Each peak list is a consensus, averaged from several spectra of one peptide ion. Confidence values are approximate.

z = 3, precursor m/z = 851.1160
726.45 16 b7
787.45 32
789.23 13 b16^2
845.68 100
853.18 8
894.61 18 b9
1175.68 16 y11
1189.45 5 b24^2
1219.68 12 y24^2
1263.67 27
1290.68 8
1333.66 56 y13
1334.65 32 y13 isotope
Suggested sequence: IRTQGLGPANPIASNSTAEGKAQNR [0.90]
Modifications: none | Elemental formula: C105H179N37O37 | Calculated mass: 2550.3263 Da | Intensity explained: 49% | Bond coverage: 7 of 24

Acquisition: This one is from Escherichia coli. Tandem mass spectra were obtained by HCD. Expect fragment mass errors of up to 0.5 m/z.